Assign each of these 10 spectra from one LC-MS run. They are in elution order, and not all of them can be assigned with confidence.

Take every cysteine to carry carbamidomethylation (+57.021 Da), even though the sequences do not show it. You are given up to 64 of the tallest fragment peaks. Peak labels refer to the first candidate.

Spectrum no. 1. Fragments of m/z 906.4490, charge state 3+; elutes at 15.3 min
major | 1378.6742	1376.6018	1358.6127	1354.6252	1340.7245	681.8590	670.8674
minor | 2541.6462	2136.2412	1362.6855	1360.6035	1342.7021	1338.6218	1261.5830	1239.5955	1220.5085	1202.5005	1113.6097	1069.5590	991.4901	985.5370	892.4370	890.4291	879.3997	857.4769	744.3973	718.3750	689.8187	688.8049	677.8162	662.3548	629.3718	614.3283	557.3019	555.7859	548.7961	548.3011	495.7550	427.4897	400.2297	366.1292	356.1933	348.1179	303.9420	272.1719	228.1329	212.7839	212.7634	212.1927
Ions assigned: no assignments
What it could be: unknown

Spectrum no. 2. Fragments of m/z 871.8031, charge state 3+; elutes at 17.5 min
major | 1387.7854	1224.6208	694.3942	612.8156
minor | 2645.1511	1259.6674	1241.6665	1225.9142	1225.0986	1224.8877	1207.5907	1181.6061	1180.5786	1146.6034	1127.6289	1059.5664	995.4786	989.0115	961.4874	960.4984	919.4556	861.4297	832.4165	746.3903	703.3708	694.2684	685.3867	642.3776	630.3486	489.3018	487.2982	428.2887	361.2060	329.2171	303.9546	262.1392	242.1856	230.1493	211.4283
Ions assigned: no assignments
What it could be: unassigned

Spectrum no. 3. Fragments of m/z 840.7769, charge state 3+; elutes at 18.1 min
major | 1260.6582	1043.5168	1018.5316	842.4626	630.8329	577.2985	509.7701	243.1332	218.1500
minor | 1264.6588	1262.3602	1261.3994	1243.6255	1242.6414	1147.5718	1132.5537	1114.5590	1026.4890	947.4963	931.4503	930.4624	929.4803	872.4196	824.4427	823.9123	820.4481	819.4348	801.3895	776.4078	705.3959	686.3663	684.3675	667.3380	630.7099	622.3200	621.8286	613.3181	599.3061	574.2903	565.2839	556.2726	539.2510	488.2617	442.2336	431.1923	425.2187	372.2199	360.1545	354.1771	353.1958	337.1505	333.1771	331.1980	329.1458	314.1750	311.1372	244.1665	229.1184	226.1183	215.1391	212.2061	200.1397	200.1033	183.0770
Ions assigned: no assignments
What it could be: unknown

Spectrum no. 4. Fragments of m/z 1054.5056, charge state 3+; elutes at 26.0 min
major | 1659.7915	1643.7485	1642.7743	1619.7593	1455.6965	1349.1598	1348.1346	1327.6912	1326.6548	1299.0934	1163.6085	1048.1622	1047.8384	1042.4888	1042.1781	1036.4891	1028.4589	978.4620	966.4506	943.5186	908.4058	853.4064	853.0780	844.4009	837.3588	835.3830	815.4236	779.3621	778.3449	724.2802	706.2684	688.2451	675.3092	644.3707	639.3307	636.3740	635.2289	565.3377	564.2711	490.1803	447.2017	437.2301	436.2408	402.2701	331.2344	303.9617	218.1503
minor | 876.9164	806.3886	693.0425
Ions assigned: {"y4": 436.24, "y7 +EHI": 815.42, "y8 +K": 943.52, "y10 +GY": 1163.61, "y11 +Y": 1326.65, "y12 +E": 1455.70, "y23++": 1348.13, "y25+++ +TH": 978.46, "b5": 564.27, "b4-H2O": 447.20, "b6-H2O": 675.31, "b9-H2O": 1028.46, "b16-H2O++": 908.41, "prec-H2O+++": 1047.84, "prec-NH3+++": 1048.16}
What it could be: {"EPTHVEESHSQQTTLEYGYKEHISTTK as its M+2 isotope": "90%"}

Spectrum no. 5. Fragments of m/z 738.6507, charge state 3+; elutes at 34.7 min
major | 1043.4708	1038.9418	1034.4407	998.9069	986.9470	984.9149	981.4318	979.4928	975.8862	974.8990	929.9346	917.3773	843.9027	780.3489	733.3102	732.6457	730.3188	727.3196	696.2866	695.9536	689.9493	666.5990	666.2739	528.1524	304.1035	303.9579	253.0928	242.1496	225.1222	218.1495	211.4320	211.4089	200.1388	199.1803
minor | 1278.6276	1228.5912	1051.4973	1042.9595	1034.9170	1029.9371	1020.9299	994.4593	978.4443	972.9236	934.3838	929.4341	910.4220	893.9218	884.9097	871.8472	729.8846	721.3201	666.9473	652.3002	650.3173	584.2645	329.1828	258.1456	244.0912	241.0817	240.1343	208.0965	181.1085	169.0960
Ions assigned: {"y2 +AK": 218.15, "y13++": 843.90, "y15++ +CD": 981.43, "y16++ +D": 1038.94, "b2 +HD": 253.09, "b4 +CD": 528.15, "b7 +LLR": 910.42, "b9++ +EQ": 584.26, "b11++ +YE": 730.32, "b15++": 998.91, "y2-H2O": 200.14, "y15-NH3++": 972.92, "y16-H2O++": 1029.94, "b11-H2O++": 721.32, "prec-H2O+++": 732.65}
What it could be: {"HDCDLLREQYEEEQEAK, carrying a sodium ion in place of a proton (+21.982 Da) at an undetermined site": "40%"}

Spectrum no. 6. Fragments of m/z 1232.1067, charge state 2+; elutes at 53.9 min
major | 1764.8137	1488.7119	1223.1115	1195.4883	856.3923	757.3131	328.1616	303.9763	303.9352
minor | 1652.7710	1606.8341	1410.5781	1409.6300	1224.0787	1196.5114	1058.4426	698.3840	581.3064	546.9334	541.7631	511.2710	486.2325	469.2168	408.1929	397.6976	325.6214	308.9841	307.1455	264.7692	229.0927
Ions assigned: {"y2 +CK": 307.15, "y3 +T": 408.19, "y6 +GEY": 757.31, "y7 +V": 856.39, "y9 +SD": 1058.44, "y10 +H": 1195.49, "y15": 1764.81, "b2 +NN": 229.09, "b3 +V": 328.16, "b5 +AS": 486.23, "b7 +LV": 698.38, "b15": 1606.83, "b6-H2O": 581.31, "prec-NH3++": 1223.11}
What it could be: {"NNVASLVINKVDHSDVGEYTCK as its M+1 isotope": "90%"}

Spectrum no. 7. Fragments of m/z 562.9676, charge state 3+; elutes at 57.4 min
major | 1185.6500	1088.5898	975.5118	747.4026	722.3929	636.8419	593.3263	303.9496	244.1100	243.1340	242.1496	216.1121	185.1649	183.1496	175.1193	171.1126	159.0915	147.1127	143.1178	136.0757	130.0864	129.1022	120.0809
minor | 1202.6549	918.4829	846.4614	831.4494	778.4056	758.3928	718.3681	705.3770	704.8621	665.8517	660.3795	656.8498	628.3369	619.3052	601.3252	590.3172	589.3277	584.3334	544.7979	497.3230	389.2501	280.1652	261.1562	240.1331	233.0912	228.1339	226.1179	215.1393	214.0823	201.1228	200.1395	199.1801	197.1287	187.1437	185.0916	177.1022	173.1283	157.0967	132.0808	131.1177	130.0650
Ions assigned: {"y1 +K": 147.11, "y2 +N": 261.16, "y3 +K": 389.25, "y5 +AE": 589.33, "y6 +E": 718.37, "y7 +L": 831.45, "y8 +S": 918.48, "y9 +G": 975.51, "y10 +L": 1088.59, "y10++": 544.80, "y11 +P": 1185.65, "y11++": 593.33, "y12++ +S": 636.84, "y14++ +GW": 758.39, "b2 +GI": 171.11, "b3 +G": 228.13, "y1-H2O": 129.10, "y1-NH3": 130.09, "y12-NH3++": 628.34, "b14-NH3++": 704.86, "a2": 143.12, "a3": 200.14, "internal SP-CO": 157.10, "internal SL-CO": 173.13, "internal SP": 185.09, "internal SL": 201.12, "internal LE-CO": 215.14, "internal GW-CO": 216.11, "internal LE": 243.13, "internal GW": 244.11, "imm W": 159.09}
What it could be: {"GIGWSPLGSLEAEKNK as its M+1 isotope": "99%"}

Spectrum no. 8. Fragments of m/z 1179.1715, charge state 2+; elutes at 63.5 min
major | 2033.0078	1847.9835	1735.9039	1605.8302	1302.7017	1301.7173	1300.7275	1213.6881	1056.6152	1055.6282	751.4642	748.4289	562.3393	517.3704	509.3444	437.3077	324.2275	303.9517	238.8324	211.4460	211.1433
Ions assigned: {"y4": 562.34, "y6 +SV": 748.43, "y9 +PPI": 1055.63, "y11 +GT": 1213.69, "y12 +S": 1300.73, "y17": 1847.98, "b5": 509.34, "b7 +LE": 751.46, "b10 +GTF": 1056.62, "b13 +SGT": 1301.72, "internal PL": 211.14, "internal PLI": 324.23}
What it could be: {"GKPLILEGTFSGTPPISVTWKK as its M+1 isotope": "90%"}

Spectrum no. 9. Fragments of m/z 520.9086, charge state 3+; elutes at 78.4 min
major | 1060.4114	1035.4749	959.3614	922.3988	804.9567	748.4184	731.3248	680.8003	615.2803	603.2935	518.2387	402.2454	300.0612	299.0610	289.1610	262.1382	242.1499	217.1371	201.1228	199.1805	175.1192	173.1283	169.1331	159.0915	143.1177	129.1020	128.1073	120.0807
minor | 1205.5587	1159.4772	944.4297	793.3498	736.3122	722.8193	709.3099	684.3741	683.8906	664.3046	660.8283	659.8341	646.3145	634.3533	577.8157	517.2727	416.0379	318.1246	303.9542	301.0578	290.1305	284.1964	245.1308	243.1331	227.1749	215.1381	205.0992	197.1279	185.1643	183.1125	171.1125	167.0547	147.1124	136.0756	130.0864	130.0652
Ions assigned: {"y1 +R": 175.12, "y3 +GG": 289.16, "y4 +I": 402.25, "y5 +D": 517.27, "y6 +E": 646.31, "y10++": 615.28, "y11++ +M": 680.80, "y12++ +T": 731.32, "b2 +VT": 201.12, "b4 +MW": 518.24, "b9": 1159.48, "b2-H2O": 183.11, "a2": 173.13, "internal IG-CO": 143.12, "internal IG": 171.11, "internal MW-CO": 290.13, "internal MW": 318.12, "imm F": 120.08, "imm W": 159.09}
What it could be: {"VTMWVFEEDIGGR with a sodium ion in place of a proton (+21.982 Da); the site is not settled": "90%"}

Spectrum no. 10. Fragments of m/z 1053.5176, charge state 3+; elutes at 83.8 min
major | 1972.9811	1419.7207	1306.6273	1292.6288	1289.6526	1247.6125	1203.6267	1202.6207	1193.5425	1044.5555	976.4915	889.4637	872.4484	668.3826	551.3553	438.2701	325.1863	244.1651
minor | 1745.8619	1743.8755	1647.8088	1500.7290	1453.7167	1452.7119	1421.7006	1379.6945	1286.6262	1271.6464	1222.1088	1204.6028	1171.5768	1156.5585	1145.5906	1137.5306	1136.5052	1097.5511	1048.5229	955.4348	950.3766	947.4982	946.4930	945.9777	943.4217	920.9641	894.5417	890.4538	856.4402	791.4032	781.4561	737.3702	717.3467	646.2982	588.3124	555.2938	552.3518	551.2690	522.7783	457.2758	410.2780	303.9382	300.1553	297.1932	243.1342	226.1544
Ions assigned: no assignments
What it could be: no peptide assigned

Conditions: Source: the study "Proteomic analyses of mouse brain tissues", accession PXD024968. Sample: Mus musculus. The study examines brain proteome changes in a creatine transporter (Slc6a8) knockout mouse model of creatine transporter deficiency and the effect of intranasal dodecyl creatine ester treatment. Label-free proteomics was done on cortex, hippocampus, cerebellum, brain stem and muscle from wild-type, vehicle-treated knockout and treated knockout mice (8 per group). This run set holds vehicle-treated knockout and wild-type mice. The protein sample was treated with trypsin for digestion. Recorded with HCD fragmentation (instrument: Q Exactive HF).